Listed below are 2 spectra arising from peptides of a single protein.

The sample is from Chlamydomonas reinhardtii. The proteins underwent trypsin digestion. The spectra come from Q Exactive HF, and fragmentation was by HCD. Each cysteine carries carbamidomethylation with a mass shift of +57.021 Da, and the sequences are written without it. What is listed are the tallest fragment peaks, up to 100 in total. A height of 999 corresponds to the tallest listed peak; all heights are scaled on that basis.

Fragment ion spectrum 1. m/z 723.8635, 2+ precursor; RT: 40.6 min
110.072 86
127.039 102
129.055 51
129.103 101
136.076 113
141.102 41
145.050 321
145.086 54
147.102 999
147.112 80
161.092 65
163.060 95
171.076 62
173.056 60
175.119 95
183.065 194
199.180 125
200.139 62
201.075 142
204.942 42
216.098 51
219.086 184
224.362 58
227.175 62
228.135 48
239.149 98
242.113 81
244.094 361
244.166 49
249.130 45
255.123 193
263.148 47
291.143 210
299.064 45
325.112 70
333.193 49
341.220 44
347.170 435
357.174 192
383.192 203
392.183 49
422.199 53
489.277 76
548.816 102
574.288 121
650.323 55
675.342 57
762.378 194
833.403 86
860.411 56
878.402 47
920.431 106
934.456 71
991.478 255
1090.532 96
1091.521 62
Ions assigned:
- 173.06: b2
- 175.12: y1
- 216.10: a3
- 244.09: b3
- 341.22: int GALV
- 357.17: b4
- 489.28: y4
- 762.38: y7
- 833.40: y8
- 920.43: y9
- 991.48: y10
- 1090.53: y11
Peptide: DGALVASAASDNTVR - near certain, 98%

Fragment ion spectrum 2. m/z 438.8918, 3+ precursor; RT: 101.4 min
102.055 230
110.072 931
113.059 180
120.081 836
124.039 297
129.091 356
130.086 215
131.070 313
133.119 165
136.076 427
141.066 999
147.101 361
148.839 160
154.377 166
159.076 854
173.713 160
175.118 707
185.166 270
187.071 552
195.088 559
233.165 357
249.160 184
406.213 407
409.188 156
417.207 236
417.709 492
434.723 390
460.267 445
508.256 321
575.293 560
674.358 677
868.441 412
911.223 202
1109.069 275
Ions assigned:
- 102.06: imm(E)
- 110.07: imm(H)
- 120.08: imm(F)
- 159.08: a2
- 175.12: y1
- 187.07: b2
- 195.09: int GH
- 406.21: y6²⁺
- 434.72: y7²⁺
- 460.27: y3
- 508.26: y8²⁺
- 575.29: y4
- 674.36: y5
- 868.44: y7
Peptide: GELFGHVDWVR - near certain, 99%

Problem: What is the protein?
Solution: Nephrocystin 3-like N-terminal domain-containing protein (CHLRE_12g512750v5, A0A2K3D2H6).